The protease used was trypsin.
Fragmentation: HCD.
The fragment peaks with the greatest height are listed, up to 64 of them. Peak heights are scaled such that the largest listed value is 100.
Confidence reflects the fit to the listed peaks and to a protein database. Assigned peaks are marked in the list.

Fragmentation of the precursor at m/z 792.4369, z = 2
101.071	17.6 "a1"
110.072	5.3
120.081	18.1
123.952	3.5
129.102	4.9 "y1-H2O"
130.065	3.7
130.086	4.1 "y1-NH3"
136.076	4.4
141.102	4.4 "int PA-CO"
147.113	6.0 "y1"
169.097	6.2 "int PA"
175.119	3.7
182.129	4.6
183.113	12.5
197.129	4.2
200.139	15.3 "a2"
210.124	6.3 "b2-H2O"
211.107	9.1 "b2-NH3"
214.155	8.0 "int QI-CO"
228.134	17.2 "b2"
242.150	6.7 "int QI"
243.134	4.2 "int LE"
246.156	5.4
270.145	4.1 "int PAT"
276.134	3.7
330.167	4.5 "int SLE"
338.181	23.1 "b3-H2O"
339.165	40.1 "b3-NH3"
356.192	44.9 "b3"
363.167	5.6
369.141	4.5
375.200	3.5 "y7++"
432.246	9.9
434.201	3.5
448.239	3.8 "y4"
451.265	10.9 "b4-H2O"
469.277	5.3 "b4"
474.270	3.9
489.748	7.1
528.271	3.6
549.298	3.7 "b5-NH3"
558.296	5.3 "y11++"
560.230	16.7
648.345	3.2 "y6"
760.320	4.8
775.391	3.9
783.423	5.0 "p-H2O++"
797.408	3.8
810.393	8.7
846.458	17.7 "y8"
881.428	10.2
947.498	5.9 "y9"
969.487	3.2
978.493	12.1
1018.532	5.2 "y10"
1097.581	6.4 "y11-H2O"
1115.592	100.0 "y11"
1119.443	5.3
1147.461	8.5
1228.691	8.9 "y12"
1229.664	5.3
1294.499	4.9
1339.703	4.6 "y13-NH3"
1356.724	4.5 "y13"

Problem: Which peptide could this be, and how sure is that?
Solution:
#1 QVQIPATPTSLETAK, very strong, 99%